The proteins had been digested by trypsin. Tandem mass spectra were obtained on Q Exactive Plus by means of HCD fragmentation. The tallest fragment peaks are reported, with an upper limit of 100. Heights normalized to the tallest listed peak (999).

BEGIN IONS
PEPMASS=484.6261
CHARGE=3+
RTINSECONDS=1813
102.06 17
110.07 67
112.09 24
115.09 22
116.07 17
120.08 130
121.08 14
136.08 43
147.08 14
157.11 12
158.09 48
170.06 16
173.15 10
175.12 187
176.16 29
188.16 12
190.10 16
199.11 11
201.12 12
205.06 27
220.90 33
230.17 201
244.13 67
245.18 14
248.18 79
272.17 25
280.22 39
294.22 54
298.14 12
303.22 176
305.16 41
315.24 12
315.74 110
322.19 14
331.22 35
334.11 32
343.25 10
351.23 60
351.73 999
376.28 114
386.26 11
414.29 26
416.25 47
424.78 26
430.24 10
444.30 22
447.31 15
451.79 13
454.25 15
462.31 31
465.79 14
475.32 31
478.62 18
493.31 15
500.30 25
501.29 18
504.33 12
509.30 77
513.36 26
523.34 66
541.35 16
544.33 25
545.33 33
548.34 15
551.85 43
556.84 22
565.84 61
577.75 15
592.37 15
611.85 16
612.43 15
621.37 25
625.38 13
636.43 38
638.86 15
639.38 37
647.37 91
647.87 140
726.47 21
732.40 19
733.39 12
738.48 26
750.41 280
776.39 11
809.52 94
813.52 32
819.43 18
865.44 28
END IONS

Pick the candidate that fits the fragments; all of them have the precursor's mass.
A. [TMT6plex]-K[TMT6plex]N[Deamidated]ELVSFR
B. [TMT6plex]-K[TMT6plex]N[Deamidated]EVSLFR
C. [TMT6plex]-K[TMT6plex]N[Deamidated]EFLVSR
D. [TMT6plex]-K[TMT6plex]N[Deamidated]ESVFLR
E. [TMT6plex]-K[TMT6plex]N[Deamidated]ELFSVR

Option B. Tally of matched b and y ions: 10 for A, 12 for B, 8 for C, 9 for D and 8 for E.

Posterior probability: 99%
Fragment matches: 175.12 y1, 322.19 y2, 621.37 y5, 750.41 y6, 865.44 y7, 294.22 b1++, 351.73 b2++, 416.25 b3++, 465.79 b4++, 509.30 b5++, 565.84 b6++, 639.38 b7++, 157.11 y1-H2O, 158.09 y1-NH3, 305.16 y2-NH3, 732.40 y6-H2O, 733.39 y6-NH3, 500.30 b5-H2O++, 556.84 b6-H2O++, 478.62 p-H2O+++, 201.12 int SL, 102.06 immonium E, 112.09 immonium R-NH3, 120.08 immonium F, 230.17 cleaved tag